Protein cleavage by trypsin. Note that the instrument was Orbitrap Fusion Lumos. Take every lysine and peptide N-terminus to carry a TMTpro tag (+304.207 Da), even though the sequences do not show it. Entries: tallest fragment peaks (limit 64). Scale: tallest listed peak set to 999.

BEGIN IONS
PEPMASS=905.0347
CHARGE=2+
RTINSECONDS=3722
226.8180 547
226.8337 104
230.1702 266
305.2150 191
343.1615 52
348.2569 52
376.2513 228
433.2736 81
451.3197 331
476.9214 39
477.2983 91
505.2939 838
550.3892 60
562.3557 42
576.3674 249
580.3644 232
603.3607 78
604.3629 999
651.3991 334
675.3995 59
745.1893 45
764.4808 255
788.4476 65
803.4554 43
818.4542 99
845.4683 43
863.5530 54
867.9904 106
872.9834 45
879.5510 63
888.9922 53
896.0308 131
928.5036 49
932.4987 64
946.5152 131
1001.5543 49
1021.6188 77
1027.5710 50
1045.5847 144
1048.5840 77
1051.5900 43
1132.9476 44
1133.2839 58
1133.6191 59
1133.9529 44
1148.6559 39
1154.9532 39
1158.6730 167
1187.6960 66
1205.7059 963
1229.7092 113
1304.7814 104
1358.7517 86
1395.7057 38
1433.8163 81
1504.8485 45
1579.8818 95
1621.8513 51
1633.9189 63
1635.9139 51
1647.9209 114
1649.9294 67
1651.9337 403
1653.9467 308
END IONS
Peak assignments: y1 451.3197, y2 580.3644, y3 651.3991, y4 764.4808, y5 863.5530, y7 1021.6188, y9 1205.7059, y9^2+ 603.3607, y10 1304.7814, y11 1433.8163, b1 376.2513, b2 505.2939, b3 604.3629, b5 788.4476, b6 845.4683, b7 946.5152, b8 1045.5847, b9 1158.6730, b10 1229.7092, b11 1358.7517, y2-H2O 562.3557, y9-H2O 1187.6960, b7-H2O 928.5036, b8-H2O 1027.5710, a1 348.2569, a2 477.2983, a3 576.3674, precursor-H2O^2+ 896.0308, internal PSGT 343.1615, whole tag 305.2150
Top hit: AEVPSGTVLAEK
Match confidence: near certain
PTMs: only the fixed ones
Molecular formula: C68[13C]14H139N15[15N]4O25
Theoretical neutral mass: 1808.0541 Da
Precursor mass error: +0.4 ppm
Matched intensity: 65%
Cleavages seen: 10 of 11
Measured neutral mass: 1808.055 Da
Order not shown by the fragments: P4-S5